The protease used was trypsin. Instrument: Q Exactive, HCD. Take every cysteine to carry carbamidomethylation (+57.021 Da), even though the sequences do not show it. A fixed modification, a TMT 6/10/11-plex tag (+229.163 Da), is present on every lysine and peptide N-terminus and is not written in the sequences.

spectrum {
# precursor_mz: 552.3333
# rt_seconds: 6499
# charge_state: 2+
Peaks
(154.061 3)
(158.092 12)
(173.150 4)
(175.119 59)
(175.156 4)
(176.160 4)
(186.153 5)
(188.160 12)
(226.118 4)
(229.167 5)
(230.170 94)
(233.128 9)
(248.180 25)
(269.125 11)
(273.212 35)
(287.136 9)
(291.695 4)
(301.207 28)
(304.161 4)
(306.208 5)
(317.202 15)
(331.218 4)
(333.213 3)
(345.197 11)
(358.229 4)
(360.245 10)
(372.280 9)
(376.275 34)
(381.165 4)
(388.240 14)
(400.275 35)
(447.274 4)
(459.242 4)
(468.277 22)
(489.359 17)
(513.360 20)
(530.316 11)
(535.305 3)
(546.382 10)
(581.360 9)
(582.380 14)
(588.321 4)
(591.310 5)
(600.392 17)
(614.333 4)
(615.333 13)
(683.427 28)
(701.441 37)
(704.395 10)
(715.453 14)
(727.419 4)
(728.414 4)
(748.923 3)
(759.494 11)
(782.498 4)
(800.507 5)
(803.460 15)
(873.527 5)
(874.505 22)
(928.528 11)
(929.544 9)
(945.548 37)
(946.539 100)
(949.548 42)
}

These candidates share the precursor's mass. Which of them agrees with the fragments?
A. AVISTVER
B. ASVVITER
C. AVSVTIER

Option: A; peptide: AVISTVER.

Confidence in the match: 0.99
Annotation:
mz,ion
175.119,y1
304.161,y2
591.310,y5
704.395,y6
803.460,y7
301.207,b1
400.275,b2
513.360,b3
600.392,b4
701.441,b5
800.507,b6
929.544,b7
158.092,y1-17
287.136,y2-17
582.380,b4-18
683.427,b5-18
782.498,b6-18
273.212,a1
372.280,a2
230.170,cleaved tag